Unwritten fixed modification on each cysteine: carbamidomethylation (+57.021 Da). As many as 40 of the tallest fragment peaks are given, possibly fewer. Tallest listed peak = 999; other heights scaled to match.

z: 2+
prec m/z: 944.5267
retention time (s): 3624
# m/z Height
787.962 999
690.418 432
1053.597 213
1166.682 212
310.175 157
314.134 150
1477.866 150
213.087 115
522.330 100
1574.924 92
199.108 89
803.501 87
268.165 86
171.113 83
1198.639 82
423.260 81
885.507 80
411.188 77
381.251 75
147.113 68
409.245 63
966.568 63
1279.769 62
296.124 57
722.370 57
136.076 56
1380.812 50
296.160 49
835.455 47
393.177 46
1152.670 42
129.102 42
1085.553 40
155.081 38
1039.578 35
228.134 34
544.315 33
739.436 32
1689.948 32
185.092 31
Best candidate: TPDPPTIISYLPGLLYK (prob. 0.99)
Mods: none | Precursor mass error: -0.3 ppm | Precursor neutral mass: 1887.039 Da | Order not shown by the fragments: T1-P2, P12-L14
Matched peaks: 147.113: y1, 310.175: y2, 423.260: y3, 690.418: y6, 803.501: y7, 966.568: y8, 1053.597: y9, 1166.682: y10, 1279.769: y11, 1380.812: y12, 1477.866: y13, 739.436: y13^2, 1574.924: y14, 787.962: y14^2, 1689.948: y15, 199.108: b2, 314.134: b3, 411.188: b4, 722.370: b7, 835.455: b8, 1085.553: b10, 1198.639: b11, 129.102: y1-H2O, 296.124: b3-H2O, 393.177: b4-H2O, 171.113: a2, 155.081: PG internal, 185.092: PD-CO internal, 213.087: PD internal, 268.165: LPG internal, 296.160: PPT internal, 381.251: LPGL internal, 409.245: PPTI internal, 522.330: PPTII internal, 544.315: PGLLY internal, 136.076: Y immonium

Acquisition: The sample comes from Homo sapiens. For these spectra the fragmentation method was HCD.